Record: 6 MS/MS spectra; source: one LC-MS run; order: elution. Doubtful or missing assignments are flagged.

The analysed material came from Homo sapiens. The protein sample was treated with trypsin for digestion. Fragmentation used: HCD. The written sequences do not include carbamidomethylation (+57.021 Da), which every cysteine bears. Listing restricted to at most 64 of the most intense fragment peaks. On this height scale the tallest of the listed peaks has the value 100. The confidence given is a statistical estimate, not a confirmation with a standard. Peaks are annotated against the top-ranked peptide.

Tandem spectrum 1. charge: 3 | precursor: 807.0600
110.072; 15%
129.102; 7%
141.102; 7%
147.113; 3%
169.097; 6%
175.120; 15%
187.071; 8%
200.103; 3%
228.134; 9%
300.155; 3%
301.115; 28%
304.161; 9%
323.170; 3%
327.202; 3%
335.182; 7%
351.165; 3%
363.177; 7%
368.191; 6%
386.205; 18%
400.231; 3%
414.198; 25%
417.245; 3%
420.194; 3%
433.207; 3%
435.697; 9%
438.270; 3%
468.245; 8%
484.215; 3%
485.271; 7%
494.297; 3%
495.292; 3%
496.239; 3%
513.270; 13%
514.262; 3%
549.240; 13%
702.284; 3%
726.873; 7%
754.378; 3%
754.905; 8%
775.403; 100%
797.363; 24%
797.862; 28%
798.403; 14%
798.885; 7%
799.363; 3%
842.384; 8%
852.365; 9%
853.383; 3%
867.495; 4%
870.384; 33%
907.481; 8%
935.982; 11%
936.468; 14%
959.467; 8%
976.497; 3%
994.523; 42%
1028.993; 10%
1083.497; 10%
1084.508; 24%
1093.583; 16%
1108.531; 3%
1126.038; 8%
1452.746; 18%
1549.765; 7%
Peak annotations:
y1	175.120
y2	304.161
y3	417.245
y7	867.495
y14	1452.746
y14^2	726.873
y15^2	775.403
y18^2	935.982
y20^2	1028.993
y22^2	1126.038
b2	169.097
b4	363.177
b5	420.194
b6	549.240
b9	870.384
b9^2	435.697
b10^2	484.215
b9-18	852.365
a2	141.102
a4	335.182
a9	842.384
internal GE	187.071
immonium H	110.072
Proposed peptide: APGHGEPSHPPGGSGTESHILLER
Posterior probability: 0.90

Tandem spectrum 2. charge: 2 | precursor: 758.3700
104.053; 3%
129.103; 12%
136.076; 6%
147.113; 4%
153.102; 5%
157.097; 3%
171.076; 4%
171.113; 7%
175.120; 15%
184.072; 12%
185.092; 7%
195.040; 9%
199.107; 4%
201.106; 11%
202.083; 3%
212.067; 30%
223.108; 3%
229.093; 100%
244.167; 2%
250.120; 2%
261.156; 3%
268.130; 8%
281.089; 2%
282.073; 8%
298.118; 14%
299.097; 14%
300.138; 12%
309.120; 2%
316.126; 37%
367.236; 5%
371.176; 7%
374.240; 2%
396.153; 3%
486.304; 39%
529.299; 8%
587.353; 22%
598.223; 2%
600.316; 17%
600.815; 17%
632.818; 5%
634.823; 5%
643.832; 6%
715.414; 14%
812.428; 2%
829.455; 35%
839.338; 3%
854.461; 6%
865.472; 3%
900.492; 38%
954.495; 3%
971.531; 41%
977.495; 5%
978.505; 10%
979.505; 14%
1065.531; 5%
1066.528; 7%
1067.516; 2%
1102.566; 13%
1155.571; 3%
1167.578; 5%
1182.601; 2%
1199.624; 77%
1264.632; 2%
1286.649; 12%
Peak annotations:
y1	175.120
y4	486.304
y5	587.353
y6	715.414
y7	829.455
y8	900.492
y9	971.531
y10	1102.566
y11	1199.624
y11^2	600.316
y12	1286.649
y12^2	643.832
b2	229.093
b3	316.126
y7-17	812.428
y9-17	954.495
y11-17	1182.601
y12-18^2	634.823
b2-17	212.067
b3-18	298.118
b3-17	299.097
b4-17	396.153
internal SP-28	157.097
internal TP-28	171.113
internal NS-18	184.072
internal SP	185.092
internal TP	199.107
internal NS	202.083
internal PMA	300.138
internal PMAA	371.176
immonium M	104.053
y11^2 M+1	600.815
Proposed peptide: NNSPMAANQTPTLR at M+1
Posterior probability: 0.90

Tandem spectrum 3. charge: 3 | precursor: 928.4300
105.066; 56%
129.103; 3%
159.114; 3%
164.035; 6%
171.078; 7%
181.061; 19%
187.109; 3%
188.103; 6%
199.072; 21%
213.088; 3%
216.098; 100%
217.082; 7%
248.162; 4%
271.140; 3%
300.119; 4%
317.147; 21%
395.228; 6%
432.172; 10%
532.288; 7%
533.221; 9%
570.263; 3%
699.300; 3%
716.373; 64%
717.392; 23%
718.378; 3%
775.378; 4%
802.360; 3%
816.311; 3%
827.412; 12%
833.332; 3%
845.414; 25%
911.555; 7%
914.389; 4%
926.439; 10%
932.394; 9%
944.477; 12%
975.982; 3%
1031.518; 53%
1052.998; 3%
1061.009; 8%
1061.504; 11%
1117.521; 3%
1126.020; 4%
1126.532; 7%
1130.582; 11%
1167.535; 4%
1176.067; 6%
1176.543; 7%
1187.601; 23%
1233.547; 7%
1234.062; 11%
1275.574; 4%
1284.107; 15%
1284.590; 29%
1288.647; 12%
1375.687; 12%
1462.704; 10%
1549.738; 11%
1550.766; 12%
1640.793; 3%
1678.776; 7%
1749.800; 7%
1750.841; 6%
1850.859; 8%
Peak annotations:
y2	248.162
y3	395.228
y4	532.288
y6	716.373
y7	845.414
y8	944.477
y9	1031.518
y10	1130.582
y11	1187.601
y12	1288.647
y13	1375.687
y14	1462.704
y15	1549.738
y15^2	775.378
y16	1678.776
y17	1749.800
y18	1850.859
y21^2	1061.009
y23^2	1176.067
y25^2	1284.107
b2	216.098
b3	317.147
b4	432.172
b5	533.221
b8	833.332
b9	932.394
b12	1233.547
y1-18	129.103
y7-18	827.412
y23-17^2	1167.535
y25-17^2	1275.574
b2-17	199.072
b3-17	300.119
b8-17	816.311
b9-18	914.389
a2	188.103
internal VS-28	159.114
internal VS	187.109
internal TD	217.082
internal GNV	271.140
internal PSHFT	570.263
y21^2 M+1	1061.504
Proposed peptide: SQTDTEGNVTAESSSTGVSVEPSHFTK at M+1
Posterior probability: 0.90

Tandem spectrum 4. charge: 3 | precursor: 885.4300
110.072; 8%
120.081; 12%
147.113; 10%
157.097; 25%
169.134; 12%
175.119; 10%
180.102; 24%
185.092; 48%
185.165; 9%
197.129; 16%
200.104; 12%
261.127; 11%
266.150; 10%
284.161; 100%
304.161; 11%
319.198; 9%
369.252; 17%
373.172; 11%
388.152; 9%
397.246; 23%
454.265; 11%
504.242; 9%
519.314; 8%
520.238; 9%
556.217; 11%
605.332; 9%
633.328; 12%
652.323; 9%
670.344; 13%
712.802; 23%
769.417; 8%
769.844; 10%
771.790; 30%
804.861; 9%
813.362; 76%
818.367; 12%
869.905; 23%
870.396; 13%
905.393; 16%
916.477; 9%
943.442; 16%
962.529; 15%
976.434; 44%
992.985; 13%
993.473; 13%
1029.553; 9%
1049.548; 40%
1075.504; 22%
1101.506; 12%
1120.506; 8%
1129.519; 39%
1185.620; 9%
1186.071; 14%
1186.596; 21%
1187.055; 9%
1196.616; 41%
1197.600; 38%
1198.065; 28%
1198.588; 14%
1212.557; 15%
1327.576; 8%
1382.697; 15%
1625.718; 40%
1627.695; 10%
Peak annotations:
y1	175.119
y2	304.161
y4	504.242
y8	818.367
y9	905.393
y10	976.434
y11	1075.504
y12	1212.557
y13	1327.576
y16	1625.718
y16^2	813.362
y17^2	869.905
y18^2	943.442
y19^2	992.985
y22^2	1129.519
y23^2	1186.071
b2	185.092
b3	284.161
b4	397.246
b5	454.265
b7	670.344
b8	769.417
b9	916.477
b10	1029.553
y16-17^2	804.861
y22-18^2	1120.506
b3-18	266.150
b7-18	652.323
a2	157.097
a4	369.252
internal PV-28	169.134
internal PV	197.129
internal GSEV	373.172
immonium H	110.072
immonium F	120.081
Proposed peptide: SPVIGSEVFLPNSN[+0.9840]HVASGAGEAEER
Posterior probability: 0.70
Competing matches: SPVIGSEVFLPN[+0.9840]SNHVASGAGEAEER (0.30)

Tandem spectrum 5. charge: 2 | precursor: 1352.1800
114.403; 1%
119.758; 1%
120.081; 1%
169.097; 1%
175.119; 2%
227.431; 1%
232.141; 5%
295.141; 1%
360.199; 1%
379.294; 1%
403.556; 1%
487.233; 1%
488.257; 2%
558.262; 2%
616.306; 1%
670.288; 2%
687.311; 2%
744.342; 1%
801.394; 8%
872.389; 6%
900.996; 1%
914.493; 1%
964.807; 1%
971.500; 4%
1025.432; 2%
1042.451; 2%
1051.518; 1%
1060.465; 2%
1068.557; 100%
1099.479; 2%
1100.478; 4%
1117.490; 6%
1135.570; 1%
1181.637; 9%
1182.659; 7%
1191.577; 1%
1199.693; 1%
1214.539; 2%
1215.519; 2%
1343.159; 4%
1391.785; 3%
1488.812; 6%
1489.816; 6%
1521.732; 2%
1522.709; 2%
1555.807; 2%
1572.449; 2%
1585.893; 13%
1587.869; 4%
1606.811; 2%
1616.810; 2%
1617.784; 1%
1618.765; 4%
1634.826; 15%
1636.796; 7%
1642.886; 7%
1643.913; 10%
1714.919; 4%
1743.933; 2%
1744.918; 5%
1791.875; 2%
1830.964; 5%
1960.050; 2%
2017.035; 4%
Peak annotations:
y1	175.119
y2	232.141
y3	360.199
y5	488.257
y6	616.306
y8	801.394
y9	914.493
y10	971.500
y11	1068.557
y12	1181.637
y14	1391.785
y15	1488.812
y16	1585.893
y17	1642.886
y18	1743.933
y19	1830.964
b2	169.097
b5	558.262
b6	687.311
b7	744.342
b8	872.389
b10	1060.465
b11	1117.490
b12	1214.539
b15	1521.732
b16	1634.826
y11-17	1051.518
b6-17	670.288
b10-18	1042.451
b11-18	1099.479
b11-17	1100.478
b16-18	1616.810
b16-17	1617.784
a16	1606.811
prec-17^2	1343.159
internal PFNQ	487.233
immonium F	120.081
y15 M+1	1489.816
Proposed peptide: APFNQEGQSTGPPPLIPGLGQQGAQGR at M+1
Posterior probability: 0.90

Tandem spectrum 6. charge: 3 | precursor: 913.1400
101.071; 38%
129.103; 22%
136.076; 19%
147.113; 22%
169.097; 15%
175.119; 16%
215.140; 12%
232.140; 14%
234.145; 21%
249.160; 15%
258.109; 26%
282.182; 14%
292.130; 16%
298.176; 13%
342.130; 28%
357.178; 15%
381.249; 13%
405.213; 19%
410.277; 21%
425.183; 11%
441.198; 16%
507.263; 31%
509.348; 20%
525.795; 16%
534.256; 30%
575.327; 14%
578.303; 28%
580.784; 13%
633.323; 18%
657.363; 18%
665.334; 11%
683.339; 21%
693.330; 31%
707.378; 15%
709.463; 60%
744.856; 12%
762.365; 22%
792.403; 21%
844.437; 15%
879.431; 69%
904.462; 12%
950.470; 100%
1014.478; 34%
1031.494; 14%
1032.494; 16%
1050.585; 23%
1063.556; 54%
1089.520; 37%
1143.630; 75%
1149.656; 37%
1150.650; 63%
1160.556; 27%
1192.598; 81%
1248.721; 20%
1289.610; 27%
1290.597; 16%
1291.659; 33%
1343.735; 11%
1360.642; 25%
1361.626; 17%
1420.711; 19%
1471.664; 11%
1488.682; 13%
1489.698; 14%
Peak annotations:
y1	147.113
y2	234.145
y4	507.263
y6	707.378
y7	844.437
y9	1032.494
y10	1089.520
y11	1160.556
y11^2	580.784
y12	1289.610
y13	1360.642
y14	1488.682
y14^2	744.856
y19^2	1014.478
b4	410.277
b5	509.348
b7	709.463
b10	1050.585
b10^2	525.795
b11	1149.656
b11^2	575.327
b12	1248.721
y1-18	129.103
y14-17	1471.664
internal EAG	258.109
internal PAL	282.182
internal SIP	298.176
internal PED	342.130
internal PALV	381.249
internal PEDV	441.198
immonium Q	101.071
b11 M+1	1150.650
y14 M+1	1489.698
Proposed peptide: KPALVSIPEDVVQAEAGGMHTVCLSK at M+1
Posterior probability: 0.90
Apparently also in the isolation window: LYQEVEIASVDAFQGR (2+, m/z 912.96): y1 175.119, y2 232.140, b3 405.213, b4 534.256, y5 578.303, b5 633.323, y6 693.330, b6 762.365, y7 792.403, y8 879.431, y9 950.470, y10 1063.556, y11 1192.598, y12 1291.659, y13 1420.711